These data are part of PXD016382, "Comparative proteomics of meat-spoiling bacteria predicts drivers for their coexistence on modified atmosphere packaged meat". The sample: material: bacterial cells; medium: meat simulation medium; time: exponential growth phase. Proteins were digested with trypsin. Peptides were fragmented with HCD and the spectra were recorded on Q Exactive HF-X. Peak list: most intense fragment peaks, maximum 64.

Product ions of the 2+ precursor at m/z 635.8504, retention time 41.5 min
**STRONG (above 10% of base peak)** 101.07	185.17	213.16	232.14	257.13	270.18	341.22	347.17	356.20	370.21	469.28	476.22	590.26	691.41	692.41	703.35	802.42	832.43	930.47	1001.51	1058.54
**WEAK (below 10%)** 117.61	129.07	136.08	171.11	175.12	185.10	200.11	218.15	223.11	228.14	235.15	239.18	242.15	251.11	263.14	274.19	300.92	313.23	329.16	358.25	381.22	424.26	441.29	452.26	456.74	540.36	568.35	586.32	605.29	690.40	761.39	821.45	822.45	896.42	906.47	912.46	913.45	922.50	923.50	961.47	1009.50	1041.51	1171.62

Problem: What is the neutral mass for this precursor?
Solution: Take the m/z, subtract 1.00728, multiply what remains by 2, and you get 1269.686 Da.

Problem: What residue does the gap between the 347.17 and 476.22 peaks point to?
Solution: For a gap of 129.05, the match is glutamate (E), with residue mass 129.04.

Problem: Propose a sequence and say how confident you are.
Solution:
  VLGAQVLNEN[Deamidated]GR [very high, 99%]

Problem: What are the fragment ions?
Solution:
y1 +R: 175.12
y2 +G: 232.14
y3 +N[Deamidated]: 347.17
y4 +E: 476.22
y5 +N: 590.26
y6 +L: 703.35
y7 +V: 802.42
y8 +Q: 930.47
y9 +A: 1001.51
y10 +G: 1058.54
y11 +L: 1171.62
y11²⁺: 586.32
b2 +VL: 213.16
b3 +G: 270.18
b4 +A: 341.22
b5 +Q: 469.28
b6 +V: 568.35
y8-H2O: 912.46
y8-NH3: 913.45
y8-H2O²⁺: 456.74
y10-NH3: 1041.51
b5-NH3: 452.26
a2: 185.17
a4: 313.23
a5: 441.29
a6: 540.36
int(GA): 129.07
int(LG): 171.11
int(AQ): 200.11
int(QV): 228.14
int(LGA): 242.15
int(GAQ): 257.13
int(GAQV): 356.20
int(LGAQ): 370.21
Q immonium: 101.07

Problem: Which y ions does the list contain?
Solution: y1, y2, y3, y4, y5, y6, y7, y8, y9, y10 and y11.

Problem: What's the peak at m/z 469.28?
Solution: Peak m/z 469.28 -> b5: the first 5 residues (VLGAQ), charge 1+.